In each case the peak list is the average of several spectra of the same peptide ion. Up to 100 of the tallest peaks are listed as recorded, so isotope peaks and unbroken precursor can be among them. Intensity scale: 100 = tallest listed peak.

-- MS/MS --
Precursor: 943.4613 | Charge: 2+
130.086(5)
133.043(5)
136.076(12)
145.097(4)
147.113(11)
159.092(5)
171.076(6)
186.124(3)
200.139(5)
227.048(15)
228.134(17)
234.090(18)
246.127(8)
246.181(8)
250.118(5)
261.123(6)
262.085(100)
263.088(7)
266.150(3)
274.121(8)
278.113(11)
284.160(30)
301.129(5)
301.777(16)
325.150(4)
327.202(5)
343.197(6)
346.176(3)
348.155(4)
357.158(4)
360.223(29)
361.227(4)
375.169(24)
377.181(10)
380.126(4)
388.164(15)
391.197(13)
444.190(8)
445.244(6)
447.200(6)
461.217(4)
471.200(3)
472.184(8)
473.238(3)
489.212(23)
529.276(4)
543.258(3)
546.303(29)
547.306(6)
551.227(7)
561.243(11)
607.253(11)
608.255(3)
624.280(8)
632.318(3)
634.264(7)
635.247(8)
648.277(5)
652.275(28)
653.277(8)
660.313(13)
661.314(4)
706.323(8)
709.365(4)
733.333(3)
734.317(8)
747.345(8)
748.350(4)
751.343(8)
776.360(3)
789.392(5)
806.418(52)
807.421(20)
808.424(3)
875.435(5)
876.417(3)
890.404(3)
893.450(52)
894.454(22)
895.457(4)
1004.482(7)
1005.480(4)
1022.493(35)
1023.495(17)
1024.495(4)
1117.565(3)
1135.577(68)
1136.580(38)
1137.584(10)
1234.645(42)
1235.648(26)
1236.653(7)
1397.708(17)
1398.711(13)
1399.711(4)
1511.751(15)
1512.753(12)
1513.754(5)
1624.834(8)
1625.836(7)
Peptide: TC[+57.0215]LNYVLESPYWNVK (secure)
Mods: carbamidomethylation on C2 | Formula: C87H128N20O25S | Cleavages seen: 13 of 14 | Order taken from the database: T1-C2
Matched peaks:
- y(1)-NH3, 130.086
- imm. C(cam), 133.043
- imm. Y, 136.076
- y(1), 147.113
- imm. W, 159.092
- int. LN-CO, 200.139
- int. LN, 228.134
- a(2), 234.090
- int. C[+57.0215]L-CO, 246.127
- y(2), 246.181
- int. NY-CO, 250.118
- int. PY, 261.123
- b(2), 262.085
- b(2) M+1, 263.088
- int. C[+57.0215]L, 274.121
- int. NY, 278.113
- int. WN, 301.129
- y(3)-NH3, 343.197
- int. SPY, 348.155
- b(3)-H2O, 357.158
- y(3), 360.223
- y(3) M+1, 361.227
- b(3), 375.169
- int. NYV, 377.181
- int. C[+57.0215]LN, 388.164
- int. LNY, 391.197
- int. PYW, 447.200
- a(4), 461.217
- b(4)-H2O, 471.200
- b(4)-NH3, 472.184
- b(4), 489.212
- y(4)-NH3, 529.276
- y(4), 546.303
- y(4) M+1, 547.306
- int. C[+57.0215]LNY, 551.227
- int. PYWN, 561.243
- a(5), 624.280
- b(5)-H2O, 634.264
- b(5)-NH3, 635.247
- b(5), 652.275
- b(5) M+1, 653.277
- int. PYWNV, 660.313
- int. PYWNV M+1, 661.314
- y(5), 709.365
- b(6)-H2O, 733.333
- b(6)-NH3, 734.317
- b(6), 751.343
- y(6)-NH3, 789.392
- y(6), 806.418
- y(6) M+1, 807.421
- y(6) M+2, 808.424
- y(7)-H2O, 875.435
- y(7)-NH3, 876.417
- y(7), 893.450
- y(7) M+1, 894.454
- y(7) M+2, 895.457
- y(8)-H2O, 1004.482
- y(8)-H2O M+1, 1005.480
- y(8), 1022.493
- y(8) M+1, 1023.495
- y(8) M+2, 1024.495
- y(9)-H2O, 1117.565
- y(9), 1135.577
- y(9) M+1, 1136.580
- y(9) M+2, 1137.584
- y(10), 1234.645
- y(10) M+1, 1235.648
- y(10) M+2, 1236.653
- y(11), 1397.708
- y(11) M+1, 1398.711
- y(11) M+2, 1399.711
- y(12), 1511.751
- y(12) M+1, 1512.753
- y(12) M+2, 1513.754
- y(13), 1624.834
- y(13) M+1, 1625.836

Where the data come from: The analysed material came from Escherichia coli. Spectra were acquired by HCD fragmentation.